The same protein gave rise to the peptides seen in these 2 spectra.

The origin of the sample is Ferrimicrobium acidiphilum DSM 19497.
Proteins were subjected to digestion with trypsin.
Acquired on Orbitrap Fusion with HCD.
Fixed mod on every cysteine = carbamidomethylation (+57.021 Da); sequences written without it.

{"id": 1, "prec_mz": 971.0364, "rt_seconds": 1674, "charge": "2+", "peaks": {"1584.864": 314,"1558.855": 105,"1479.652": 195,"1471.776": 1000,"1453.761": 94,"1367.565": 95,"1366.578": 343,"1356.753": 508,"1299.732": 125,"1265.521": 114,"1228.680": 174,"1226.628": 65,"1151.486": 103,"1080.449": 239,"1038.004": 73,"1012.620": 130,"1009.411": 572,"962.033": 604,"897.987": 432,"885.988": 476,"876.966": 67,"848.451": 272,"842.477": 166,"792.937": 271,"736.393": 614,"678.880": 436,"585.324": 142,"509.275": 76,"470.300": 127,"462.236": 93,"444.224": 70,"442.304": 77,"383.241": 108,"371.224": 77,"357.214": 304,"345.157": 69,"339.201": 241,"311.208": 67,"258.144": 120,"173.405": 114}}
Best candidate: AVSVIN(+0.98)GATDKVTSTLHVK, probability 0.99
Assignments: 258.144 is b3; 339.201 is b4-18; 357.214 is b4; 383.241 is y3; 442.304 is a5; 470.300 is b5; 585.324 is b6; 678.880 is y13(2+); 736.393 is y14(2+); 792.937 is y15(2+); 842.477 is y16(2+); 848.451 is b17(2+); 885.988 is y17(2+); 897.987 is b18(2+); 962.033 is parent-18(2+); 1012.620 is y9; 1228.680 is y11; 1299.732 is y12; 1356.753 is y13; 1453.761 is y14-18; 1471.776 is y14; 1558.855 is b16; 1584.864 is y15

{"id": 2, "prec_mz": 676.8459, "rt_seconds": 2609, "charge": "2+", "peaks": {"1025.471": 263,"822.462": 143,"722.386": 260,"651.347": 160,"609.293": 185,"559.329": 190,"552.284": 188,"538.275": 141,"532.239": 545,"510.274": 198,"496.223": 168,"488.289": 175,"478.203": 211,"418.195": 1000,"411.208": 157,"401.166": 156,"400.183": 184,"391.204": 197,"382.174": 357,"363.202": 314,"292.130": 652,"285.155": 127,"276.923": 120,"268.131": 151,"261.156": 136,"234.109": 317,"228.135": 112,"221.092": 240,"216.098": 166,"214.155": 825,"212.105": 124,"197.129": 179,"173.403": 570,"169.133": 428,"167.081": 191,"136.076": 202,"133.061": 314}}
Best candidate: YGAVFIAVNPSTN, probability 0.99
Assignments: 133.061 is y1; 136.076 is imm Y; 212.105 is internal NP; 216.098 is y2-18; 221.092 is b2; 228.135 is internal GAV; 234.109 is y2; 285.155 is internal AVN; 292.130 is b3; 363.202 is a4; 391.204 is b4; 400.183 is y4-18; 401.166 is y4-17; 418.195 is y4; 510.274 is a5; 532.239 is y5; 538.275 is b5; 651.347 is b6; 722.386 is b7

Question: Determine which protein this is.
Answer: YncE family protein (FEAC_11740, A0A0D8FUT1).

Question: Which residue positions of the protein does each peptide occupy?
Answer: YGAVFIAVNPSTN (138-150), AVSVINGATDKVTSTLHVK (289-307).

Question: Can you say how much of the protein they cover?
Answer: 8% (32 of 392 residues).